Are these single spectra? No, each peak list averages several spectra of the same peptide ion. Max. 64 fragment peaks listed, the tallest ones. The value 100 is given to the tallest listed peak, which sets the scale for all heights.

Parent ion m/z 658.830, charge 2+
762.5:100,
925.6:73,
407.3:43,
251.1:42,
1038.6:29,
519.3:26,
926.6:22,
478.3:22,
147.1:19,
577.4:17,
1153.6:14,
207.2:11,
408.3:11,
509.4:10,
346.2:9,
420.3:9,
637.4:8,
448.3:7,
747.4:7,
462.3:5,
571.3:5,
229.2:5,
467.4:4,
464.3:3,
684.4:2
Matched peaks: 147.1 (y1), 251.1 (a2), 407.3 (y3), 408.3 (y3 isotope), 478.3 (y4), 577.4 (y5), 762.5 (y7), 925.6 (y8), 926.6 (y8 isotope), 1038.6 (y9), 1153.6 (y10)
Assignment: YDLYGQVAYPK - 0.99
Mods: none
Theoretical neutral mass: 1315.6449 Da
Matched intensity: 78%

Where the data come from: The material is from Zea mays. Fragmentation by HCD. Low-resolution MS/MS; allow 0.5 m/z on fragment masses.